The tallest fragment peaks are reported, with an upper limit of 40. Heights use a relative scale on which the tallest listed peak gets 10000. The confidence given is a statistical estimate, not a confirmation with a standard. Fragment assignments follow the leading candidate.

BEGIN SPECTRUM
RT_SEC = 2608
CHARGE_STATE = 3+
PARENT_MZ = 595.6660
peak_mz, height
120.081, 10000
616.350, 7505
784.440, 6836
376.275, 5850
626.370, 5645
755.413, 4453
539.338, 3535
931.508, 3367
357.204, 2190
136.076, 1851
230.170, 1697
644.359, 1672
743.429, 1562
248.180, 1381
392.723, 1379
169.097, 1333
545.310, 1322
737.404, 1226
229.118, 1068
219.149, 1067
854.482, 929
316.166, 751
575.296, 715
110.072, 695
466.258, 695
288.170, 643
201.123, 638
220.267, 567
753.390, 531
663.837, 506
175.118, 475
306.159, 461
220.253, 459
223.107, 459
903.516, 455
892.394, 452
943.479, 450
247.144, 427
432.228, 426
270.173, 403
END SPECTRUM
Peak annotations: 376.275: y1; 539.338: y2; 270.173: y2^2; 626.370: y3; 755.413: y4; 854.482: y5; 432.228: b2; 545.310: b3; 616.350: b4; 784.440: b6; 931.508: b7; 737.404: y4-18; 903.516: a7; 169.097: internal AP; 201.123: internal SL; 219.149: internal FV-28; 229.118: internal VE; 247.144: internal FV; 316.166: internal PAF; 120.081: imm F; 136.076: imm Y; 230.170: whole tag
Candidate: (tmt)-DSLAPAFVESYK(tmt)
Confidence: 99%
PTMs: a TMT 6/10/11-plex tag on the N-terminus and a TMT 6/10/11-plex tag on K12
Formula: C77[13C]8H131N15[15N]2O24
Precursor mass error: -0.0 ppm
Share of listed intensity explained: 80%
Bonds covered: 9 of 11
Protein match: Uncharacterized protein (DQK91_20850, A0A6P1ZBG6)
Location: 31-42
Observed mass: 1783.976 Da

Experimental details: Species: Oceanidesulfovibrio marinus. Sample conditions: run type: fraction series; strain: CS1; material: cells. Digest: trypsin. The measurements used Q Exactive Plus as the mass spectrometer and HCD for fragmentation.